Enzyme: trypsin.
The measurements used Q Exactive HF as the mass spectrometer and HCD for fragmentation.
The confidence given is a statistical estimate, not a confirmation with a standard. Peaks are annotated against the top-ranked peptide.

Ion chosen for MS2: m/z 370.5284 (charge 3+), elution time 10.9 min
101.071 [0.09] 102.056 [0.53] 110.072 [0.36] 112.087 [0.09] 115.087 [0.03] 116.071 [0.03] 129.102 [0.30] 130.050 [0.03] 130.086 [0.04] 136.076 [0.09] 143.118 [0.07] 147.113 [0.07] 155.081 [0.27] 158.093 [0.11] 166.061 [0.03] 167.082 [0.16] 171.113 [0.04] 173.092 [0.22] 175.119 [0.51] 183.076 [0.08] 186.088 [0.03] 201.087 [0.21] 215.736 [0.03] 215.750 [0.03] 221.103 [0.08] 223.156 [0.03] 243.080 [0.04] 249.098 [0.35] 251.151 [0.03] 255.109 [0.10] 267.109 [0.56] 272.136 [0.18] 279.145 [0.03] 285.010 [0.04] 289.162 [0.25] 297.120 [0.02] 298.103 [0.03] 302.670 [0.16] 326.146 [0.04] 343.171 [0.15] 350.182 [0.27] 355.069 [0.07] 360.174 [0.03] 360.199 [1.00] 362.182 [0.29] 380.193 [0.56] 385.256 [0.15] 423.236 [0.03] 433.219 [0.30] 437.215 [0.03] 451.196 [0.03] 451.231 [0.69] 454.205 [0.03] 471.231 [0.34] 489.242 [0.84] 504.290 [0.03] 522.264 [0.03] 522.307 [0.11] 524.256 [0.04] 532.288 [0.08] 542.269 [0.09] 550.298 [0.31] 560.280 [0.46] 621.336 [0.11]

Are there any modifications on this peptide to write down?
No reportable modification.

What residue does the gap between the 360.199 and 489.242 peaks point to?
The gap comes to 129.043. The residue that fits is glutamate (E), residue mass 129.043.

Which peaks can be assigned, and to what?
{"175.119": "y1+", "289.162": "y2+", "360.199": "y3+", "489.242": "y4+", "560.280": "y5+", "267.109": "b2+", "380.193": "b3+", "451.231": "b4+", "550.298": "b5+", "621.336": "b6+", "158.093": "y1-NH3+", "272.136": "y2-NH3+", "343.171": "y3-NH3+", "471.231": "y4-H2O+", "542.269": "y5-H2O+", "249.098": "b2-H2O+", "362.182": "b3-H2O+", "433.219": "b4-H2O+", "532.288": "b5-H2O+", "102.056": "a1+", "423.236": "a4+", "522.307": "a5+", "143.118": "int. AV-CO", "171.113": "int. AV", "173.092": "int. AE-CO", "183.076": "int. AE-H2O", "186.088": "int. AN", "201.087": "int. AE", "223.156": "int. HI-CO", "251.151": "int. HI", "110.072": "immonium H", "112.087": "immonium R-NH3"}

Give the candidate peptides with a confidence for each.
EHIAVAEANR (prob. 99%)

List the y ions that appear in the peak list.
y1, y2, y3, y4 and y5.

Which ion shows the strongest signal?
At m/z 360.199: y3+, corresponding to the last 3 residues (ANR), charge 1+.

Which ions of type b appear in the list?
b2, b3, b4, b5 and b6.

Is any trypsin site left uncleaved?
The peptide contains none.